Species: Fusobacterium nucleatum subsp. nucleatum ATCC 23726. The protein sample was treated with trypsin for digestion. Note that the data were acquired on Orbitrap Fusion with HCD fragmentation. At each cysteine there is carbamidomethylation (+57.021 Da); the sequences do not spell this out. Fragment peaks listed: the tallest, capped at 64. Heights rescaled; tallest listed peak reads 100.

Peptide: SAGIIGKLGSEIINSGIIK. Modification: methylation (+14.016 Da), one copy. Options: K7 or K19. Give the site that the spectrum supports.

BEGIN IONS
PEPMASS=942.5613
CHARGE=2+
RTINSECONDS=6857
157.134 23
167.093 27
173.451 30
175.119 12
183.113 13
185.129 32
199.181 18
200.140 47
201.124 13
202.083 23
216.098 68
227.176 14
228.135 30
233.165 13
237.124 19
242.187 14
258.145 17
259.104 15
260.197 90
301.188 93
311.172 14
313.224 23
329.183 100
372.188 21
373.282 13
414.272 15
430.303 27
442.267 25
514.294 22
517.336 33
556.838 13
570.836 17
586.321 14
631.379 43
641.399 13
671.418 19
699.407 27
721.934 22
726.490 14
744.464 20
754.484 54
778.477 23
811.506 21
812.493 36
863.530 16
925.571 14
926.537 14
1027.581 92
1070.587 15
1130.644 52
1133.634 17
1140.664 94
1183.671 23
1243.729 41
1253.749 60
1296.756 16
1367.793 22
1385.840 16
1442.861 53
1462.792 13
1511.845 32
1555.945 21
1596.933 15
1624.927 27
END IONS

It is on K7, making the peptide SAGIIGK[+14.0157]LGSEIINSGIIK. The signal assigned to y_2 at 260.197, b_11 at 1027.581 and b_12 at 1140.664 is compatible with K7 and not with K19.

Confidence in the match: 0.90
Peak assignments: 329.18 = b_4, 1140.66 = b_12, 301.19 = a_4, 1027.58 = b_11, 260.20 = y_2, 216.10 = b_3, 1253.75 = b_13, 754.48 = b_8, 1442.86 = y_14, 1130.64 = y_11, 200.14 = int(GK[+14.0157]), 631.38 = y_6, 1243.73 = y_12, 517.34 = y_5, 1511.85 = b_16, 228.14 = int(IN), 430.30 = y_4, 1624.93 = b_17, 442.27 = b_5, 313.22 = int(IGK[+14.0157]), 778.48 = y_15++, 202.08 = int(NS), 514.29 = b_11++, 1367.79 = b_14, 721.93 = y_14++, 1555.95 = y_15, 811.51 = b_9, 372.19 = int(INSG), 744.46 = y_7, 199.18 = int(II-CO), 570.84 = b_12++, 258.15 = int(LGS), 863.53 = y_17++, 1385.84 = y_13, 259.10 = int(NSG), 414.27 = a_5, 1596.93 = a_17, 227.18 = int(II), 726.49 = a_8, 311.17 = b_4-H2O, 242.19 = y_2-H2O, 373.28 = y_3, 641.40 = b_7